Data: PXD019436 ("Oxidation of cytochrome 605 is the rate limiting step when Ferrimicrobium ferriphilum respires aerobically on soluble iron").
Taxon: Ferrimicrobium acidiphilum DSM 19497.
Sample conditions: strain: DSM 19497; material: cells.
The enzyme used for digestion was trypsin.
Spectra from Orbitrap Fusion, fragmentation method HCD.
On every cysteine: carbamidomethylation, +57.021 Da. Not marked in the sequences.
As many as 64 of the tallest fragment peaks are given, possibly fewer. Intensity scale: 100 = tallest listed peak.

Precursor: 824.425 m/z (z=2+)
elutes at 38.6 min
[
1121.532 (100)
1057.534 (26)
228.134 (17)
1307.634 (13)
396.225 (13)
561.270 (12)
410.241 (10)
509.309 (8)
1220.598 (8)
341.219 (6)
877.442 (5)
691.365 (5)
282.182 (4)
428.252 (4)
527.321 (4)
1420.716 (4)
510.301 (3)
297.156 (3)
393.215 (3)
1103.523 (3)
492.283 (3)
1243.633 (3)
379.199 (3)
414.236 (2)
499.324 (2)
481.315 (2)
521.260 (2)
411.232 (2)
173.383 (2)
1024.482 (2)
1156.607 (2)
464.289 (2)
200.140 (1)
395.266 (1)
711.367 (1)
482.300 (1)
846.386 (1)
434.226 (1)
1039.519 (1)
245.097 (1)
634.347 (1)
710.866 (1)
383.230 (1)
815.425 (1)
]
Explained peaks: 200.140 -> a2 | 228.134 -> b2 | 245.097 -> int PM[+15.9949] | 341.219 -> b3 | 410.241 -> b4-H2O | 414.236 -> int NLSV | 428.252 -> b4 | 434.226 -> y4 | 499.324 -> a5 | 509.309 -> b5-H2O | 510.301 -> b5-NH3 | 521.260 -> y5 | 527.321 -> b5 | 561.270 -> y10^2 | 634.347 -> y6 | 691.365 -> y7 | 710.866 -> y13^2 | 711.367 -> y13^2 isotope | 815.425 -> parent-H2O^2 | 877.442 -> y8 | 1024.482 -> y9 | 1057.534 -> y10-CH4SO | 1103.523 -> y10-H2O | 1121.532 -> y10 | 1156.607 -> y11-CH4SO | 1220.598 -> y11 | 1243.633 -> y12-CH4SO | 1307.634 -> y12 | 1420.716 -> y13
Likeliest peptide: LNLSVPM[+15.9949]WGLSGTEK (98%)
Share of listed intensity explained: 85% | Backbone bonds with an ion: 10 of 14 | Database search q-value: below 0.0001 | Protein: Uncharacterized protein (FEAC_24950, A0A0D8FU75) | Residues: 148-162 | Protein's organism: Ferrimicrobium acidiphilum | Stretches of unproven order: L1-N2, G12-K15